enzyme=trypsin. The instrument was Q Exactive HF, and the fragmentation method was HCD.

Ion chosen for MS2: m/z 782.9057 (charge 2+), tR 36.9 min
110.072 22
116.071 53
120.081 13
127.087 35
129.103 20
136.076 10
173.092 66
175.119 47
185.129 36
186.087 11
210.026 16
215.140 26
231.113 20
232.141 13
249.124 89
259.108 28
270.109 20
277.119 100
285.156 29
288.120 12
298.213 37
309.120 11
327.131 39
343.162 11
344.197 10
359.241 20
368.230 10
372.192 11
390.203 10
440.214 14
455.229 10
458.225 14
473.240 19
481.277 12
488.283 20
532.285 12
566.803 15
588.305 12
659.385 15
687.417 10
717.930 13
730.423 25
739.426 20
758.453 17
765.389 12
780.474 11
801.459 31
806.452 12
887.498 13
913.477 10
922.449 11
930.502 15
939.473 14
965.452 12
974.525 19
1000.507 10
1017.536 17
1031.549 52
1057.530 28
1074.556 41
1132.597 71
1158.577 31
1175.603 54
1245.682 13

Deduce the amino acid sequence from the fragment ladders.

The 2+ precursor at m/z 782.9057 corresponds to a neutral mass of 1563.797 Da.

Beginning at water plus a proton (19.018), read the y ions from the C-terminus:
y1 175.119: +156.101 = R
y3 359.241: +184.122 = a mass that would fit A + L/I
y4 488.283: +129.042 = E
y5 659.385: +171.102 = K(+43.01)
y6 730.423: +71.038 = A
y7 801.459: +71.036 = A
y8 930.502: +129.043 = E
y9 1017.536: +87.034 = S
y10 1074.556: +57.020 = G
y11 1175.603: +101.047 = T
From the last y ion to the whole peptide (MH+): 389.20 = a stretch of undetermined residues

b ladder, starting at 1.007 for a proton, read from the N-terminus:
b2 277.119: +276.112 = a mass that would fit E + F
b3 390.203: +113.084 = L/I

These steps get as far as [gap 276.112]LTGSEAAK[Carbamyl]E[gap 184.122]R, leaving the gaps open. Leu and Ile weigh the same, so both are written L.

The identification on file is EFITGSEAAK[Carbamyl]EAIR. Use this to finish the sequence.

The gap of 276.112 is EF, calculated 276.111.
The gap of 184.122 is AI, calculated 184.121.
Peptide mass: 1563.789 Da (calculated).

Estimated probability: 0.90
Peak identities: 120.08 = imm. F; 175.12 = y1; 185.13 = internal-AI; 215.14 = internal-IT; 249.12 = a2; 259.11 = b2-H2O; 270.11 = internal-SEA-H2O; 277.12 = b2; 288.12 = internal-SEA; 359.24 = y3; 372.19 = b3-H2O; 390.20 = b3; 473.24 = b4-H2O; 488.28 = y4; 588.31 = y11^2; 659.39 = y5; 730.42 = y6; 801.46 = y7; 913.48 = y8-NH3; 930.50 = y8; 1000.51 = y9-NH3; 1017.54 = y9; 1057.53 = y10-NH3; 1074.56 = y10; 1158.58 = y11-NH3; 1175.60 = y11